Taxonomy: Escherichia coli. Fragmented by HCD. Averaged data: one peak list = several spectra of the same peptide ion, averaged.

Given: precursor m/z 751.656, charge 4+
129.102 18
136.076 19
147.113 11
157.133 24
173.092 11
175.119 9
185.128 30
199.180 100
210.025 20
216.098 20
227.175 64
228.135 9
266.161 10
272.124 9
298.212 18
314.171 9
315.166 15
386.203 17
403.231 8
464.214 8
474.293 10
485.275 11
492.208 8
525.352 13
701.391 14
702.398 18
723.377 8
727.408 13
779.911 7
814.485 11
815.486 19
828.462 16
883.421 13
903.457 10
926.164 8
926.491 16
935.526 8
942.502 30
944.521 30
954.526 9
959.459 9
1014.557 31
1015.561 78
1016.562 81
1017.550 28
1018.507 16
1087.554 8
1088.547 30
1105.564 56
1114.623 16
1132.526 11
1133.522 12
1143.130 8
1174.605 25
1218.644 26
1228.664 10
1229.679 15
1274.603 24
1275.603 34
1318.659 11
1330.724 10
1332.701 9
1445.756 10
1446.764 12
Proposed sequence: LLAEAGYTADKPLTIN[Deamidated]LLYNTSDLHKK
Certainty: strong
Modifications: deamidation on N16; Formula: C136H219N33O43; Intensity explained: 37%; Protein: Periplasmic oligopeptide-binding protein OppA (oppA, P23843); Residues: 373-399; Organism: Escherichia coli; Residues the ladder does not order: E4-I15, N16-L17, S22-D23, L24-K26
Fragment matches:
147.113  y1
525.352  y4
727.408  y6
828.462  y7
942.502  y8
1105.564  y9
1218.644  y10
1446.764  y12
926.491  y25 3+
1445.756  y26 2+
723.377  y26 4+
227.175  b2
298.212  b3
129.102  y1-H2O
1087.554  y9-H2O
199.180  a2
272.124  int(AEA)
314.171  int(LAE)
315.166  int(ADK)
136.076  immonium Y